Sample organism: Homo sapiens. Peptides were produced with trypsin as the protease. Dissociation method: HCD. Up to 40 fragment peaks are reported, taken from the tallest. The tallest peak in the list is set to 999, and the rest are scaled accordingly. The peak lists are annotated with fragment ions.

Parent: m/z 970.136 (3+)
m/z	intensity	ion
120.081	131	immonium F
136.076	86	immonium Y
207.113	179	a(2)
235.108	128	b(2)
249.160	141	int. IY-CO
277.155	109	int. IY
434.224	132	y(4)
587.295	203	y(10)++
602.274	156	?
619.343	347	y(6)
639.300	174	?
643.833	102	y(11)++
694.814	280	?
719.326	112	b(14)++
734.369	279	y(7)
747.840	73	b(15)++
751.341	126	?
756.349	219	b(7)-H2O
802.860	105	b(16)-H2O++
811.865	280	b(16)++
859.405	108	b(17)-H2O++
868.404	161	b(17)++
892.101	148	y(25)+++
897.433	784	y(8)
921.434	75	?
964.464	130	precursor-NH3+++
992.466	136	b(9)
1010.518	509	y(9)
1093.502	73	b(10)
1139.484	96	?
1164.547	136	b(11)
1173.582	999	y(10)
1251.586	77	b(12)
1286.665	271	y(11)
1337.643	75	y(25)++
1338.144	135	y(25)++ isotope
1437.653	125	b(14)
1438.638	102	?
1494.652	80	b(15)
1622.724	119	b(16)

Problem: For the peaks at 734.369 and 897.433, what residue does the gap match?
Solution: The spacing comes out at 163.064. That corresponds to tyrosine (Y), residue mass 163.063.

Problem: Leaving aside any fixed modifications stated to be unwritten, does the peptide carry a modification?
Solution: No reportable modification.

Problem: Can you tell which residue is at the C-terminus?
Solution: Lysine, written K.

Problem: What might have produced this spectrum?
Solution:
- FSPDGNRFATASADGQIYIYDGKTGEK (very high, 99%)